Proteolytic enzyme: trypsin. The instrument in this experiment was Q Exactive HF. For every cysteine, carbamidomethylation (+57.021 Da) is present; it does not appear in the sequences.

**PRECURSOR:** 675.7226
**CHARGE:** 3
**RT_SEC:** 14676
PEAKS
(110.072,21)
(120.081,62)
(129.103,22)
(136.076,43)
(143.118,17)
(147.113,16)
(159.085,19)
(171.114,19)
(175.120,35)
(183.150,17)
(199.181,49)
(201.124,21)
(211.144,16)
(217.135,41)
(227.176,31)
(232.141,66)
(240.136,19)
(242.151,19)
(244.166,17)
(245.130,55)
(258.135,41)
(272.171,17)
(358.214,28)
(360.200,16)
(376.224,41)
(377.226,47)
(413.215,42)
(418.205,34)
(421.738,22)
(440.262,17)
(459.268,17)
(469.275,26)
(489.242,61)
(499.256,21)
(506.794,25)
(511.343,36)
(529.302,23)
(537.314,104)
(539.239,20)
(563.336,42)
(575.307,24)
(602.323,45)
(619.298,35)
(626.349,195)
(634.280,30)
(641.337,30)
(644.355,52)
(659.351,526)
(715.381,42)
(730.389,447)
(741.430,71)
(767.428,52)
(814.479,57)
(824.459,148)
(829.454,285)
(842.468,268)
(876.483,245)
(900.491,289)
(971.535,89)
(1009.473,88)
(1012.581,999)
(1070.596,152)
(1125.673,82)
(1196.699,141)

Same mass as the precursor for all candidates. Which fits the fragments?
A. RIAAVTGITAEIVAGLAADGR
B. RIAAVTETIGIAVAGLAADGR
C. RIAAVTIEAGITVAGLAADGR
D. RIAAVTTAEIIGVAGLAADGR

B, sequence RIAAVTETIGIAVAGLAADGR.

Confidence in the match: firm, 99%
Annotated peaks:
internal AV-CO 143.118
internal AV 171.114
y1 175.120
internal VT 201.124
y2 232.141
internal AAV 242.151
y4 418.205
b8^2 421.738
b9-H2O^2 469.275
y5 489.242
b10^2 506.794
b5 511.343
b11^2 563.336
y6 602.323
y7-H2O 641.337
y7 659.351
y8 730.389
b7 741.430
a8 814.479
b8-H2O 824.459
y9 829.454
b8 842.468
y10 900.491
b10 1012.581
y12 1070.596
b11 1125.673
b12 1196.699